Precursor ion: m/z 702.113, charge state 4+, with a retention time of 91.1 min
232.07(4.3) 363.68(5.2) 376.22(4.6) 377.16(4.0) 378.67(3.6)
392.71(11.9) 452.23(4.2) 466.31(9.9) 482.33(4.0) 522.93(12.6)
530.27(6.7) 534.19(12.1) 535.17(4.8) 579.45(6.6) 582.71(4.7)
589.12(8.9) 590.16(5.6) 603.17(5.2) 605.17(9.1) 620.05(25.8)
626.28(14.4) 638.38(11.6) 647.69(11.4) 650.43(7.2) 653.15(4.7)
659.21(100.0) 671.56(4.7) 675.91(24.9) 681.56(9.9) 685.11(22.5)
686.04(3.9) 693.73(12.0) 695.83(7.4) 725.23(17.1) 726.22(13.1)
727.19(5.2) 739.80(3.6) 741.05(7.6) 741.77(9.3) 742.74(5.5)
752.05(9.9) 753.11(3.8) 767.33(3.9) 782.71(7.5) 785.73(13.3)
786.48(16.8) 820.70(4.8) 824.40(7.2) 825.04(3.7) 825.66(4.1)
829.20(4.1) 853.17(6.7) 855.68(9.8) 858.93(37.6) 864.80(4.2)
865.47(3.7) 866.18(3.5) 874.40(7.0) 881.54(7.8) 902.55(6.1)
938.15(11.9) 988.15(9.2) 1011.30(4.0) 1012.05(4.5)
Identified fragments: {"232.07": "y2 +GR", "589.12": "y5 +ELD", "865.47": "y7 +LY", "825.04": "y14^2", "881.54": "y15^2 +L", "938.15": "y16^2 +I", "392.71": "b4^2", "466.31": "b5^2 +F", "522.93": "b6^2 +I", "902.55": "b13^2", "647.69": "b14^3 +H", "858.93": "b19^3"}
Interpretation: [TMT6plex]-VNFH[Carbamidomethyl]FILFNNVDGHLYELDGR (confidence 70%)
Neutral mass: 2804.423 Da

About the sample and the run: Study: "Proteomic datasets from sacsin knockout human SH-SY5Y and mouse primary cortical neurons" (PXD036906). organism=Mus musculus. The protease here was trypsin. Fragmentation used: CID. Fragment m/z values are accurate only to about 0.5.